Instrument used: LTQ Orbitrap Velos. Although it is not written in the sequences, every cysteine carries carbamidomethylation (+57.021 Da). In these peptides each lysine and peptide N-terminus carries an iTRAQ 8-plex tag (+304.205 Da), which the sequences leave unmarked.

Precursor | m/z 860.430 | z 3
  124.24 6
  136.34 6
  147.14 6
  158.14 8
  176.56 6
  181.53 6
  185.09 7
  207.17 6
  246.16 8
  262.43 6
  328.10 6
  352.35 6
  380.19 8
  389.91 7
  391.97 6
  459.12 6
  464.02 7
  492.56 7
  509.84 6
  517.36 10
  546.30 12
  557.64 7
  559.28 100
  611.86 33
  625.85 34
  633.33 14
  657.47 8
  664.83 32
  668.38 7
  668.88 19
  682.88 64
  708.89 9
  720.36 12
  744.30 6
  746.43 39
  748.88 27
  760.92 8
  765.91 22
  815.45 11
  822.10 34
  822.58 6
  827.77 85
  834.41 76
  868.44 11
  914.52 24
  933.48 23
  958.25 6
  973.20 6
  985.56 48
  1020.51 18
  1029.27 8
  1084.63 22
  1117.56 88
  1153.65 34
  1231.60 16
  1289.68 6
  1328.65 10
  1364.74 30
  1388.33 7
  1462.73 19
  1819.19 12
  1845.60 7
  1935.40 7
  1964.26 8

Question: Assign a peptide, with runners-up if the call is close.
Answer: LVNDPAAVS[Phospho]PNPSVNSSGTAAAR (0.99)

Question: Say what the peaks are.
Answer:
y2 246.16
y6 546.30
y7 633.33
y8 720.36
y9 834.41
y10 933.48
y11 1020.51
y12 1117.56
y12(2+) 559.28
y13 1231.60
y14 1328.65
y14(2+) 664.83
b2 517.36
b4 746.43
b6 914.52
b7 985.56
b8 1084.63
b11 1462.73
y16-H3PO4(2+) 748.88
y19-H3PO4(2+) 868.44
b9-H3PO4 1153.65
b11-H3PO4 1364.74
parent-H3PO4(3+) 827.77
int. PS 185.09

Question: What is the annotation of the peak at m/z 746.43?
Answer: Identity of m/z 746.43: b4 - the first 4 residues (LVND), charge 1+.

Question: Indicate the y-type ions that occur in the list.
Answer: y2, y6, y7, y8, y9, y10, y11, y12, y13 and y14.

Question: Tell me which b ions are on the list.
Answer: b2, b4, b6, b7, b8 and b11.